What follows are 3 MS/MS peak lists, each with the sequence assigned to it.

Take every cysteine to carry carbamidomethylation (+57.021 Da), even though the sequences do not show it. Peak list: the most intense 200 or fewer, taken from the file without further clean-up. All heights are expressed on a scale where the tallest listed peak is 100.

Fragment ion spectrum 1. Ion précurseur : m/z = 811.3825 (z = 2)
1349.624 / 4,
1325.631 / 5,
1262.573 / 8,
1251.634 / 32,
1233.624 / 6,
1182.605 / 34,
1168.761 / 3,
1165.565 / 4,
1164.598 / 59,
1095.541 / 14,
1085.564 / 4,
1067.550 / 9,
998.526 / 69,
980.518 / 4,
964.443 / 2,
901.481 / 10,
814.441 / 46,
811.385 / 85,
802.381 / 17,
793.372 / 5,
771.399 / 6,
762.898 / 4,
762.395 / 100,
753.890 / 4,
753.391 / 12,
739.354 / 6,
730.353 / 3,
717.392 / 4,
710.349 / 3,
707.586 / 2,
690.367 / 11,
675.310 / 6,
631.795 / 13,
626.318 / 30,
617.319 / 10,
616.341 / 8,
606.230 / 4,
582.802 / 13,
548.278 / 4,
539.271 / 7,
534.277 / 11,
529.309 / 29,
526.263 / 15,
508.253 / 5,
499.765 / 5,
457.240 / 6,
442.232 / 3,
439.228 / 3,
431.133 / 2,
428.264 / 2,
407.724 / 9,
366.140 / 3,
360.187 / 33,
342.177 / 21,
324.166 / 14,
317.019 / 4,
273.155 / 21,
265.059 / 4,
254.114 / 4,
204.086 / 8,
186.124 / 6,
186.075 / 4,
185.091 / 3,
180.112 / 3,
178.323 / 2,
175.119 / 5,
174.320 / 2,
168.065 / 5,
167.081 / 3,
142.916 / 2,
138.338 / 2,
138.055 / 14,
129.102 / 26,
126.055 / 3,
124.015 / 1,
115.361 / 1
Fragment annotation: prec-H3PO4²⁺ at 762.395, prec²⁺ at 811.385, y10 at 998.526, y12-H3PO4 at 1164.598, y8 at 814.441, b4 at 360.187, y13-H3PO4 at 1251.634, y13-H3PO4²⁺ at 626.318, y5 at 529.309, b3 at 273.155, b4-H2O at 342.177, prec-H2O²⁺ at 802.381, b6-H3PO4 at 526.263, y12-H3PO4²⁺ at 582.802, y12²⁺ at 631.795, y14-H3PO4²⁺ at 690.367, y11-H3PO4²⁺ at 534.277, y9 at 901.481, y8²⁺ at 407.724, y11-H3PO4 at 1067.550, y12 at 1262.573, y6 at 616.341, internal GK at 186.124, y14²⁺ at 739.354, b5 at 457.240, y13²⁺ at 675.310, y10²⁺ at 499.765, y1 at 175.119, y10-H2O at 980.518, y7 at 717.392, internal PS[Phospho] at 265.059, prec-H3PO4²⁺ isotope at 762.898, b6-H2O at 606.230, y14-H2O²⁺ at 730.353, b8-H3PO4 at 710.349, internal SP at 185.091, y9-H2O²⁺ at 442.232, b5-H2O at 439.228, internal SP-H2O at 167.081
What it could be: {"SGKSPS[Phospho]PSPTSPGSLR": 0.99}

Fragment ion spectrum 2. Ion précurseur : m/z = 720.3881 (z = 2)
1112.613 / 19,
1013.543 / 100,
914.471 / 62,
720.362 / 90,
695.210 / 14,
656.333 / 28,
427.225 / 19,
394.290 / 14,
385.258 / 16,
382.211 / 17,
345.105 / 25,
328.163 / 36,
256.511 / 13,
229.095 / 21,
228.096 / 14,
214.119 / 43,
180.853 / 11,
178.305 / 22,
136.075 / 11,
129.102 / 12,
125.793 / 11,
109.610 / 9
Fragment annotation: y8 at 1013.543, y7 at 914.471, b2 at 214.119, b3 at 328.163, internal NN at 229.095, y9 at 1112.613, b4 at 427.225, y3 at 385.258
What it could be: {"VNNVVWDLDRPL": 0.90}

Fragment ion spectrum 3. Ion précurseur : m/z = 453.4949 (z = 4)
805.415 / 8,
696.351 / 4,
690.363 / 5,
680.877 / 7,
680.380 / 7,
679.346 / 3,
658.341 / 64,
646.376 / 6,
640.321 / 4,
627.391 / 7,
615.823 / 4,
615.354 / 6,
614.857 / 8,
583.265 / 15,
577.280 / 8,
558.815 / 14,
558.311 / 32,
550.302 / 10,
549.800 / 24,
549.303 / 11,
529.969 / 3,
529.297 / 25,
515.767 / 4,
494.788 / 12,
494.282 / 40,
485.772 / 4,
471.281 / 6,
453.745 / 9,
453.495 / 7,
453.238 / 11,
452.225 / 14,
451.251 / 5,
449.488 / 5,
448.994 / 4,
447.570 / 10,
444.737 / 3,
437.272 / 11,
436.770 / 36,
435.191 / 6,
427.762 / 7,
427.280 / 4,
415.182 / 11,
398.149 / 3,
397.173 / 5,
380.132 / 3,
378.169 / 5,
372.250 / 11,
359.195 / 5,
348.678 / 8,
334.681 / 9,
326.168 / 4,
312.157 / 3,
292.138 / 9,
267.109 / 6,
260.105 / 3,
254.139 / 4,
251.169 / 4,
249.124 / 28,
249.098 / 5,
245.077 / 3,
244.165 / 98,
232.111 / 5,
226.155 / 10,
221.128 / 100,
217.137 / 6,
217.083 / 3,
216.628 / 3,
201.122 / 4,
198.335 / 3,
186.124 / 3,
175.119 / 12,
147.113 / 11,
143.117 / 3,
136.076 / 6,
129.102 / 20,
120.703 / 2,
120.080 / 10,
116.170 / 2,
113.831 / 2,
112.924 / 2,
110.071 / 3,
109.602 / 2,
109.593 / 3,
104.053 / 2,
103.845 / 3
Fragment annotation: y8²⁺ at 494.282, y7²⁺ at 436.770, y9²⁺ at 558.311, y9-NH3²⁺ at 549.800, b5 at 583.265, y9²⁺ isotope at 558.815, y1 at 175.119, y8²⁺ isotope at 494.788, y7²⁺ isotope at 437.272, y9-H2O²⁺ at 549.303, y6²⁺ at 372.250, y9-NH3²⁺ isotope at 550.302, prec⁴⁺ isotope at 453.745, b5²⁺ at 292.138, y10²⁺ at 614.857, b6²⁺ at 348.678, y11²⁺ at 680.380, prec⁴⁺ at 453.495, y7-H2O²⁺ at 427.762, y11²⁺ isotope at 680.877, y5-NH3 at 627.391, y10²⁺ isotope at 615.354, y8-NH3²⁺ at 485.772, prec-H2O⁴⁺ at 448.994, b6 at 696.351, y3-NH3 at 427.280, internal EHM at 398.149, imm H at 110.071, b2 at 186.124, imm M at 104.053
What it could be: {"GKEHMIQN[Deamidated]EVSILRR": 0.98}

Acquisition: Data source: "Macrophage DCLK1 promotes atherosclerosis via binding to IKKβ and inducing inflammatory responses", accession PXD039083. Organism: Homo sapiens. The study asks how macrophage DCLK1 promotes atherosclerosis. Proteins binding DCLK1 were identified by anti-Flag co-immunoprecipitation from 293T cells transfected with Flag-DCLK1, with IgG as negative control, followed by LC-MS/MS. The sample: strain: HEK293T; material: cell lysate immunoprecipitate; genotype: Flag-DCLK1 overexpression; extract: co-immunoprecipitation. Digested with trypsin. The instrument in this experiment was Q Exactive Plus; ions were fragmented by HCD.